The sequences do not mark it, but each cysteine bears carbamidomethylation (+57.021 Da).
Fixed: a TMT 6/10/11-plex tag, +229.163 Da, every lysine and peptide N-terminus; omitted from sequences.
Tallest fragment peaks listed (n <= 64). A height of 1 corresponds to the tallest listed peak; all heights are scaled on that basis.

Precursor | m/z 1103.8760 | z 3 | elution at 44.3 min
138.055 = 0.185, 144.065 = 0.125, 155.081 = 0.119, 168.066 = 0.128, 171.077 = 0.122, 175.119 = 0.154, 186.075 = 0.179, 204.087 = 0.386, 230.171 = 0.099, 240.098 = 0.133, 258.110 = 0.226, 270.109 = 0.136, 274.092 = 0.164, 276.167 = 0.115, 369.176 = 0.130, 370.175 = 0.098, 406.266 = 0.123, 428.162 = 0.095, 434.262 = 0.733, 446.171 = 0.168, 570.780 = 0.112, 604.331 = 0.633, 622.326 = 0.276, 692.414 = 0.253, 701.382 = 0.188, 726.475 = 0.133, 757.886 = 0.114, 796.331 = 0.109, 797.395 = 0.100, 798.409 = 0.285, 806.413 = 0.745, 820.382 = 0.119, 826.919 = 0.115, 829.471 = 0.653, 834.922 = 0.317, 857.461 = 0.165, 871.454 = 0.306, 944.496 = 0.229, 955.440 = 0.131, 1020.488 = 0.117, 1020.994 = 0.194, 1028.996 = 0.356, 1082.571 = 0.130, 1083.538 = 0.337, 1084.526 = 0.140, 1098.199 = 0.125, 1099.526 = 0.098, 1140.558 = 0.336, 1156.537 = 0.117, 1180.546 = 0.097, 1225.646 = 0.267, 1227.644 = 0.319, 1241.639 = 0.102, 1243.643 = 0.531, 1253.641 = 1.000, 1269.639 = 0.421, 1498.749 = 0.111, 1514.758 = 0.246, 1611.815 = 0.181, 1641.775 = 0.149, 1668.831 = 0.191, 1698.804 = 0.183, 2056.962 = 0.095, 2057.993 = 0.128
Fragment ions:
175.119: y_1
276.167: y_2
692.414: y_6
829.471: y_7
944.496: y_8
1243.643: y_11
622.326: y_11²⁺
1514.758: y_14
757.886: y_14²⁺
1611.815: y_15
806.413: y_15²⁺
1668.831: y_16
834.922: y_16²⁺
1028.996: y_20²⁺
434.262: b_2
604.331: b_4
701.382: b_5
871.454: b_7
1083.538: b_9
1140.558: b_10
1253.641: b_11
1641.775: b_15
1698.804: b_16
1225.646: y_11-H2O
1020.488: y_20-NH3²⁺
406.266: a_2
1098.199: precursor-NH3³⁺
155.081: GP internal
171.077: P(+15.99)G internal
240.098: P(+15.99)GS-H2O internal
258.110: P(+15.99)GS internal
270.109: GPD internal
369.176: PP(+15.99)GT internal
446.171: P(+15.99)GSMG internal
230.171: whole tag
1020.994: y_20-NH3²⁺ 13C
Top hit: GFP(+15.99)GPP(+15.99)GPDGLP(+15.99)GSMGPP(+15.99)GTP(+15.99)SVDHGFLVTR - more likely than not; GFP(+15.99)GPP(+15.99)GPDGLPGSM(+15.99)GPP(+15.99)GTP(+15.99)SVDHGFLVTR - less likely
Positional isomers that this scan does not fully resolve.

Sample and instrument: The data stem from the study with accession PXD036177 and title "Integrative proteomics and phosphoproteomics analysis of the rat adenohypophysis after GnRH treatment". The sample comes from Rattus norvegicus. Conditions of this sample: material: adenohypophysis; multiplexed conditions: negative control and GnRH (gonadorelin) treated. Protein digestion was performed with trypsin. Acquisition details: instrument Q Exactive HF, fragmentation HCD.